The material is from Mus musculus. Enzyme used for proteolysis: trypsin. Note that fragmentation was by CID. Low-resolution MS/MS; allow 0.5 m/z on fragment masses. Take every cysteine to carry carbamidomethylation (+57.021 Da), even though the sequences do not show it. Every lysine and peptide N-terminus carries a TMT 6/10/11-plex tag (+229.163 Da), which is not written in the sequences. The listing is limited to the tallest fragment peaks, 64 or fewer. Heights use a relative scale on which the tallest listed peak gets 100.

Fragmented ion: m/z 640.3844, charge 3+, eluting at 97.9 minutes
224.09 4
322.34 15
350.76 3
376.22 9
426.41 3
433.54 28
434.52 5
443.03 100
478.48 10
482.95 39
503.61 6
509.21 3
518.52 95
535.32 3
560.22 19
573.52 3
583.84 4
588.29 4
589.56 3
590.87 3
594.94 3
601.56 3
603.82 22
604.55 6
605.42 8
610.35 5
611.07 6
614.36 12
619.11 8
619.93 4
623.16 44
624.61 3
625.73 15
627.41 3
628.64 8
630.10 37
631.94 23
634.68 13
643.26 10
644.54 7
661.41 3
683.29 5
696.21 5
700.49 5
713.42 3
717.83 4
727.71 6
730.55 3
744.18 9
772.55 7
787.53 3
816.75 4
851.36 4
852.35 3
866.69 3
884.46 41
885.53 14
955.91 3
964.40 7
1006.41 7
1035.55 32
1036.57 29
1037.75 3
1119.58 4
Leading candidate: QPEVPALAPSGPLGK
Match probability: 99%
Other possibilities: none found
Modified residues: only the fixed ones; Formula: C82[13C]8H149N19[15N]2O24; Calculated mass: 1918.1293 Da; Error: +1.1 ppm; Bonds covered: 9 of 14; Taxon: Mus musculus; Measured neutral mass: 1918.131 Da
Peak identities:
443.03 → y7^2+
518.52 → b8^2+
884.46 → y7
482.95 → b7^2+
630.10 → b11-H2O^2+
1035.55 → b8
322.34 → y4^2+
885.53 → y7 iso1
634.68 → precursor-H2O^3+
643.26 → y4
478.48 → y8^2+
744.18 → b13^2+
376.22 → y1
619.11 → y11^2+
700.49 → y5
851.36 → b6
350.76 → y5^2+
787.53 → y6